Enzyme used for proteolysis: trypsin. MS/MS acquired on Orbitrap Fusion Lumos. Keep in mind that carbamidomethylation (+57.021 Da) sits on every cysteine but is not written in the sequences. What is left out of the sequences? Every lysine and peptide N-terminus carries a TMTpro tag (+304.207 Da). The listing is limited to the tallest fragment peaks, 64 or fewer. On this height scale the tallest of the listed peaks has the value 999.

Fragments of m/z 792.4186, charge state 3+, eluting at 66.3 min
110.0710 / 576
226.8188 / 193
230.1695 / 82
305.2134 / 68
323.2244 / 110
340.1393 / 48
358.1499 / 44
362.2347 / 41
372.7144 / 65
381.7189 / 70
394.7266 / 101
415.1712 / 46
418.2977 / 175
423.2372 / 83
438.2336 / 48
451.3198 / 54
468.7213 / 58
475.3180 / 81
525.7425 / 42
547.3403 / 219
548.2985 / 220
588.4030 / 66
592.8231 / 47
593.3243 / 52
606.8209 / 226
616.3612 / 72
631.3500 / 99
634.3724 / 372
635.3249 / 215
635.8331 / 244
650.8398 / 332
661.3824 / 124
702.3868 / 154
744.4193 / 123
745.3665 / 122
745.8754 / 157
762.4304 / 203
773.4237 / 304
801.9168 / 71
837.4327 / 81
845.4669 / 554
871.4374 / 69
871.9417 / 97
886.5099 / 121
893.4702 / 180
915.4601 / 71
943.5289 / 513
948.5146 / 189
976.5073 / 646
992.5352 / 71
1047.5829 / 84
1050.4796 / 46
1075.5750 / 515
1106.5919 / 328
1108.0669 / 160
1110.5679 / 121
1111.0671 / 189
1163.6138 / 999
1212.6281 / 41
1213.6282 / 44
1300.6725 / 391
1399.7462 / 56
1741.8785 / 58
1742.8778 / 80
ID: LESPGGMVHGYGLAASQLQR [firm]
Intensity explained: 72%
Bond coverage: 13 of 19
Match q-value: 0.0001
Order not shown by the fragments: P4-G6, S16-R20
Peak annotations:
110.0710 / 576 = immonium H
226.8188 / 193 = none
230.1695 / 82 = none
305.2134 / 68 = tag ion
323.2244 / 110 = none
340.1393 / 48 = none
358.1499 / 44 = internal HGY
362.2347 / 41 = none
372.7144 / 65 = none
381.7189 / 70 = none
394.7266 / 101 = none
415.1712 / 46 = internal HGYG
418.2977 / 175 = b1
423.2372 / 83 = none
438.2336 / 48 = none
451.3198 / 54 = none
468.7213 / 58 = none
475.3180 / 81 = none
525.7425 / 42 = none
547.3403 / 219 = b2
548.2985 / 220 = none
588.4030 / 66 = none
592.8231 / 47 = none
593.3243 / 52 = none
606.8209 / 226 = b9 2+
616.3612 / 72 = b3-H2O
631.3500 / 99 = y5
634.3724 / 372 = b3
635.3249 / 215 = b10 2+
635.8331 / 244 = none
650.8398 / 332 = y12 2+
661.3824 / 124 = none
702.3868 / 154 = y6
744.4193 / 123 = none
745.3665 / 122 = b12 2+
745.8754 / 157 = none
762.4304 / 203 = none
773.4237 / 304 = y7
801.9168 / 71 = b13 2+
837.4327 / 81 = b14 2+
845.4669 / 554 = b6
871.4374 / 69 = y17 2+
871.9417 / 97 = y17 2+ isotope
886.5099 / 121 = y8
893.4702 / 180 = none
915.4601 / 71 = none
943.5289 / 513 = y9
948.5146 / 189 = a7
976.5073 / 646 = b7
992.5352 / 71 = none
1047.5829 / 84 = a8
1050.4796 / 46 = none
1075.5750 / 515 = b8
1106.5919 / 328 = y10
1108.0669 / 160 = none
1110.5679 / 121 = none
1111.0671 / 189 = none
1163.6138 / 999 = y11
1212.6281 / 41 = b9
1213.6282 / 44 = b9 isotope
1300.6725 / 391 = y12
1399.7462 / 56 = y13
1741.8785 / 58 = y17
1742.8778 / 80 = y17 isotope